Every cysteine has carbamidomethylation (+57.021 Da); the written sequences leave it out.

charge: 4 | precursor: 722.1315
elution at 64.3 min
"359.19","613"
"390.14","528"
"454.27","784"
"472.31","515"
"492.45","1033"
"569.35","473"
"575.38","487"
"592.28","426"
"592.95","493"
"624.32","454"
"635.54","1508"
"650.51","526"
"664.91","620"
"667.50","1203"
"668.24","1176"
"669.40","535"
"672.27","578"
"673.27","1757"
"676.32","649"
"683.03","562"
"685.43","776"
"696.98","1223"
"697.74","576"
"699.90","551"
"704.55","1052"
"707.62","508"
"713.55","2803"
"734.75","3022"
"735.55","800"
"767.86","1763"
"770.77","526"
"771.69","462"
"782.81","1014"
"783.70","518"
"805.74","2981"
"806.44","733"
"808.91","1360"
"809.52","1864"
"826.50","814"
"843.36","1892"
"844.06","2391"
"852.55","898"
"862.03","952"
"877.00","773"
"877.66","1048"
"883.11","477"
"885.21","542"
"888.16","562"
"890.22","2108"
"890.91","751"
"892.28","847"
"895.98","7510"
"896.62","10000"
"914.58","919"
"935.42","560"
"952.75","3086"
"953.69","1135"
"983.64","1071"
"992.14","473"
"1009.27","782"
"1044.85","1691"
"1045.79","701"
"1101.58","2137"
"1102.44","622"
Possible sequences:
1. AEGTLNVIALPHNWSNYGQVIEGFKK, 0.90
Modifications: none
Elemental formula: C132H201N35O38
Calculated mass: 2884.4872 Da
Mass error: +3.4 ppm
Bond coverage: 7 of 25
Taxon: Cutibacterium granulosum
Neutral mass: 2884.497 Da
Residues the ladder does not order: A1-E2, G3-T4, N6-V7, P11-K26
Fragment ions: 359.19: b4+ | 454.27: b5-H2O+ | 472.31: b5+ | 569.35: b6-NH3+ | 635.54: y16+++ | 668.24: b7-NH3+ | 669.40: b7-NH3+ isotope | 673.27: y17+++ | 696.98: y18+++ | 734.75: y19+++ | 805.74: y21+++ | 826.50: y14-H2O++ | 843.36: y22+++ | 895.98: y24+++ | 952.75: y16++ | 1009.27: y17++ | 1044.85: y18++ | 1101.58: y19++

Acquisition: This one is from Cutibacterium granulosum DSM 20700. Protease used: trypsin. MS/MS on Orbitrap Fusion Lumos, fragmentation by CID. Fragment tolerance: 0.5 m/z.